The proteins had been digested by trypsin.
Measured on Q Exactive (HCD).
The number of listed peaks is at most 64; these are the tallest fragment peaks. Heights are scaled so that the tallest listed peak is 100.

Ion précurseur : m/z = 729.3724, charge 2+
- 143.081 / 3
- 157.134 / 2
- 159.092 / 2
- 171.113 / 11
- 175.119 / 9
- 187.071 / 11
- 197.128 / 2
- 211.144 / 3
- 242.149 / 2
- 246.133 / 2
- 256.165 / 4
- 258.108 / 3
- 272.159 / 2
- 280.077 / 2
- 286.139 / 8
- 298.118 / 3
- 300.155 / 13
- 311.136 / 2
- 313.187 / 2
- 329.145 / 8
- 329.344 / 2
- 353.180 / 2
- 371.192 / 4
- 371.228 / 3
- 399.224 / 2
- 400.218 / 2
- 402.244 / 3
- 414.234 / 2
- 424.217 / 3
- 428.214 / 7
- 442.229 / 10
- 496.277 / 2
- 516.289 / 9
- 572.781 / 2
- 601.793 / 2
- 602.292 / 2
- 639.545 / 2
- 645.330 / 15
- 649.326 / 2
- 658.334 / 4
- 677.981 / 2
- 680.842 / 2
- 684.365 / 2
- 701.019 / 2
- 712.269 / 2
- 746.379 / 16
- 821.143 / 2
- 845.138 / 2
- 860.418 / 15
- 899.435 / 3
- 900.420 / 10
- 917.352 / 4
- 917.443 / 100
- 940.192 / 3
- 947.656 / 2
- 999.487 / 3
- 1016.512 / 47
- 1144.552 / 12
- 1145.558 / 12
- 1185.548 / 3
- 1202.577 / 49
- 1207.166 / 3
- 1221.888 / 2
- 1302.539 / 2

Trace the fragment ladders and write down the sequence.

Precursor record: m/z 729.3724 | charge 2+ | neutral mass 1456.730 Da.

y ions in order from the C-terminus, measured from water plus a proton (19.018):
y1 175.119: +156.101 = R
y3 402.244: +227.125 = tentatively A + R, or L/I + N, or Q + V, order unknown
y4 516.289: +114.045 = N
y5 645.330: +129.041 = E
y6 746.379: +101.049 = T
y7 860.418: +114.039 = N
y8 917.443: +57.025 = G
y9 1016.512: +99.069 = V
y10 1145.558: +129.046 = E
y11 1202.577: +57.019 = G
Subtracting the last y ion from MH+: 255.16 = tentatively R + V, order unknown

b ladder (N-terminus first), start = proton (1.007):
b2 143.081: +142.074 = possibly A + A
b3 256.165: +113.084 = L/I
b4 313.187: +57.022 = G
b5 442.229: +129.042 = E

Putting the steps together: [142.074 Da]LGEVGNTEN[227.125 Da]R. This is not a full sequence. Any L could be I.

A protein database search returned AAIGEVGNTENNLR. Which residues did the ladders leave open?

- AA: calculated 142.074, observed 142.074
- NL: calculated 227.127, observed 227.125
The whole peptide comes to 1456.727 Da, against 1456.730 measured.

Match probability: 0.99
Explained peaks: 143.081 b2, 171.113 int IG, 175.119 y1, 187.071 int GE, 242.149 int AIG, 256.165 b3, 286.139 int GEV, 300.155 int IGE, 313.187 b4, 371.192 int AIGE, 399.224 int IGEV, 402.244 y3, 414.234 a5, 424.217 b5-H2O, 442.229 b5, 516.289 y4, 601.793 y11++, 602.292 y11++ iso1, 645.330 y5, 649.326 y12-H2O++, 658.334 y12++, 746.379 y6, 860.418 y7, 899.435 y8-H2O, 900.420 y8-NH3, 917.443 y8, 999.487 y9-NH3, 1016.512 y9, 1145.558 y10, 1185.548 y11-NH3, 1202.577 y11